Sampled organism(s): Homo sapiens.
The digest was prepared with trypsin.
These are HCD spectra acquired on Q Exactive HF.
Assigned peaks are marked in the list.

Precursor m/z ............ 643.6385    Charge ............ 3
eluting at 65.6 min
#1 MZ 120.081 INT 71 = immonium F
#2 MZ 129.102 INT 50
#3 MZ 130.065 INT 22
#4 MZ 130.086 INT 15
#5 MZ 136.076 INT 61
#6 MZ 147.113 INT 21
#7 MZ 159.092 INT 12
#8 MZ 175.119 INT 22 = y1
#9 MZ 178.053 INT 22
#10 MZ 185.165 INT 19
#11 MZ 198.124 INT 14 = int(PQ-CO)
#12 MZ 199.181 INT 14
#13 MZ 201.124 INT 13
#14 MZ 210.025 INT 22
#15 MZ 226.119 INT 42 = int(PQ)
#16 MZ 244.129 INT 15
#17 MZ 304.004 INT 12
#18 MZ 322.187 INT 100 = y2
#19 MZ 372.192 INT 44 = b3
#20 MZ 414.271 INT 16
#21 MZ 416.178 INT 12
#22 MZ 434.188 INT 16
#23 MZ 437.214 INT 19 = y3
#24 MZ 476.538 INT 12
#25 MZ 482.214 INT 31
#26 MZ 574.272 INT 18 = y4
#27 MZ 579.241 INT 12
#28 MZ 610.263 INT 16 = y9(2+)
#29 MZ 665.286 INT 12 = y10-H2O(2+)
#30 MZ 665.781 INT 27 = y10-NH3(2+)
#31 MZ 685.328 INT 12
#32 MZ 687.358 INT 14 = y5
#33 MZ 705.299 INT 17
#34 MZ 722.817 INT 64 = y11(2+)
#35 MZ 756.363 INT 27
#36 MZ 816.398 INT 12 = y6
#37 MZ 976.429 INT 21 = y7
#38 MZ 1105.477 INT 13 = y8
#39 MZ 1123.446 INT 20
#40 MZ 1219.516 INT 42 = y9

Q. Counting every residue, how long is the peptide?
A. Residue count: 15.

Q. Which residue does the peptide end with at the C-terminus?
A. It is arginine (R).

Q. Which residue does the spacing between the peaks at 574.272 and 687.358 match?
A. Observed 113.086, residue mass 113.084, matched to leucine or isoleucine (L/I).

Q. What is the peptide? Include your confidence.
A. [-17.0265]-QFLLPQNEC[+57.0215]ELHDFR
Confidence: 99%

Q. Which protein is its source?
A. Growth/differentiation factor 9 (GDF9, O60383), residues 345 to 359.

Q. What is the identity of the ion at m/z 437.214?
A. Ion y3 is the peak at m/z 437.214: the last 3 residues (DFR), charge 1+.

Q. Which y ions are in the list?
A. y1, y2, y3, y4, y5, y6, y7, y8, y9 and y11.

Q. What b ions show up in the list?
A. b3.